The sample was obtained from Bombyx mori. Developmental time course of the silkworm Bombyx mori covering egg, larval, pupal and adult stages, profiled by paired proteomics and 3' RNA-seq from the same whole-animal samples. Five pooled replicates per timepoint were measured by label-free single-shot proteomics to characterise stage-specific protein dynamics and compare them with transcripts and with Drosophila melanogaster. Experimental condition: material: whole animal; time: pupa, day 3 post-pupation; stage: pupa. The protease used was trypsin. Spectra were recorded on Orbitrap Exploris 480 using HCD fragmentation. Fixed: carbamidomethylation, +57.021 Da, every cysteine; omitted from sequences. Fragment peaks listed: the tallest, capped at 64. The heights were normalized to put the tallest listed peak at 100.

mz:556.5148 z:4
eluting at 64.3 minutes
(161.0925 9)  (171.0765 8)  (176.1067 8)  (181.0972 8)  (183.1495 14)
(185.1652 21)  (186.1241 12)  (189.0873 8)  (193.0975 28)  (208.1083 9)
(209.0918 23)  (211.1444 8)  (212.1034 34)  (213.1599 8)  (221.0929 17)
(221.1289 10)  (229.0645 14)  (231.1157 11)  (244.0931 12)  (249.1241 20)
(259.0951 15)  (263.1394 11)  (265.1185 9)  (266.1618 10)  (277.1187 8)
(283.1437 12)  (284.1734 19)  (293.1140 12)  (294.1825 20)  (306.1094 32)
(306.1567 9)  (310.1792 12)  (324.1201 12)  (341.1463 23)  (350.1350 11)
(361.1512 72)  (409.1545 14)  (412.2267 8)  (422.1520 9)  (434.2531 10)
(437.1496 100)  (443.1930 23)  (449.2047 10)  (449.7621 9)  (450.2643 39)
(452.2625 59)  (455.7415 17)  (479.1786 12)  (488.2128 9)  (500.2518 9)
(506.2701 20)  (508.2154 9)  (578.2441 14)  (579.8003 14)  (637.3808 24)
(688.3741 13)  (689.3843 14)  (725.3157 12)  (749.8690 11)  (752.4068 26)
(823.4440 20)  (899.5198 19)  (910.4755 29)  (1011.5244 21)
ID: VGYEEFPNEFTSADGKPAHK, 0.99
Chemical formula: C100H143N25O33; Calculated mass: 2222.0280 Da; Share of listed intensity explained: 36%; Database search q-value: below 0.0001; Source protein: Beta-ureidopropionase (100329149, D2Y5R5); Residues: 291-310; Taxon: Bombyx mori
Identified fragments:
| m/z | ion |
|---|---|
| 284.1734 | y2 |
| 452.2625 | y4 |
| 637.3808 | y6 |
| 752.4068 | y7 |
| 823.4440 | y8 |
| 412.2267 | y8^2 |
| 910.4755 | y9 |
| 455.7415 | y9^2 |
| 1011.5244 | y10 |
| 506.2701 | y10^2 |
| 579.8003 | y11^2 |
| 749.8690 | y14^2 |
| 500.2518 | y14^3 |
| 449.2047 | b4 |
| 578.2441 | b5 |
| 725.3157 | b6 |
| 266.1618 | y2-H2O |
| 434.2531 | y4-H2O |
| 244.0931 | int. ADG |
| 306.1567 | int. PAH |
| 341.1463 | int. PNE |
| 350.1350 | int. GYE |
| 479.1786 | int. GYEE |
| 488.2128 | int. EFPN |